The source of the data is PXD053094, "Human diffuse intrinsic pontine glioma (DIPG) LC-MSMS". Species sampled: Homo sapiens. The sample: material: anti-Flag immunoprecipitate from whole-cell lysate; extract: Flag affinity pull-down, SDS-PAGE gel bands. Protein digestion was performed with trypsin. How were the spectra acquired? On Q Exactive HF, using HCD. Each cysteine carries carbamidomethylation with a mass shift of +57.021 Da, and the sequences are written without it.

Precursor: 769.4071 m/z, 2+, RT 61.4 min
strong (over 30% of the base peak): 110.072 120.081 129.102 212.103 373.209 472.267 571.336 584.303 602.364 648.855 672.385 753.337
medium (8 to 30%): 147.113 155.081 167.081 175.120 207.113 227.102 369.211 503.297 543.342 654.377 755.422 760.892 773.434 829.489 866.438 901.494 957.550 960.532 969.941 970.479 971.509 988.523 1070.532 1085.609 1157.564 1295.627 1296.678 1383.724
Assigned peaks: [(175.120, "y1"), (503.297, "y4"), (602.364, "y5"), (829.489, "y7"), (957.550, "y8"), (1085.609, "y9"), (648.855, "y11 2+"), (1383.724, "y12"), (155.081, "b2"), (760.892, "precursor-NH3 2+")]
Potential peptides:
* GPSPNQQNIVQSLR (99%)
Mods: none; Calculated monoisotopic mass: 1536.8009 Da; Mass error: -0.8 ppm; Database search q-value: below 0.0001; Source protein: Pleckstrin homology domain-containing family G member 1 (PLEKHG1, Q9ULL1); Protein positions: 1360-1373; Protein's organism: Homo sapiens